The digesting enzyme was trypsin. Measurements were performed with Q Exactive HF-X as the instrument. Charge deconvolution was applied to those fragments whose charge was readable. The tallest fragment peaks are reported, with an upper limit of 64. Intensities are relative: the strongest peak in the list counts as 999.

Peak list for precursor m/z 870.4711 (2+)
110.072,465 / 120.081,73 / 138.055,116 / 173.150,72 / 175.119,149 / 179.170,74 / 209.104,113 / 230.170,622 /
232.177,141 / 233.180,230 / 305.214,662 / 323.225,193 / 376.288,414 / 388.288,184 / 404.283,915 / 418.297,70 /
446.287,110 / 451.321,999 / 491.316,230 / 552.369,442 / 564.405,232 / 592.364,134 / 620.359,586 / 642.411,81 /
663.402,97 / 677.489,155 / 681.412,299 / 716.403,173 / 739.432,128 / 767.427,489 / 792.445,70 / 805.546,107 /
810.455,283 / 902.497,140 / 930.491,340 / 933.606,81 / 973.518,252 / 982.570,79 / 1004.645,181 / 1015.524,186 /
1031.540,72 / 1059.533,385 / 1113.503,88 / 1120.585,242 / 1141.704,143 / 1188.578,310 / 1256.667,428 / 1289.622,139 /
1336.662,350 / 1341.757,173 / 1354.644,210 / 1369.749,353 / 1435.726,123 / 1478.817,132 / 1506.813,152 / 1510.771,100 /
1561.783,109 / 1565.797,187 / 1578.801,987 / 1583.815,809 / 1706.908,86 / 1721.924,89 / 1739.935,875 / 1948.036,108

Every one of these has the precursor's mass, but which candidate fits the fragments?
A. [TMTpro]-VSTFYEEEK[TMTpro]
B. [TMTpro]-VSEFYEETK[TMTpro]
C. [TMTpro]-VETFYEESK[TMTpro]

Candidate B.

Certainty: almost certain
Peaks accounted for:
y1 +K[TMTpro]	451.32
y2 +T	552.37
y3 +E	681.41
y4 +E	810.46
y5 +Y	973.52
y6 +F	1120.59
y8 +SE	1336.66
b1 +[TMTpro]-V	404.28
b2 +S	491.32
b3 +E	620.36
b4 +F	767.43
b5 +Y	930.49
b6 +E	1059.53
b7 +E	1188.58
b8 +T	1289.62
y3-H2O	663.40
y4-H2O	792.45
a1	376.29
a3	592.36
a4	739.43
a5	902.50
a6	1031.54
p	1739.94
imm F	120.08
tag ion	305.21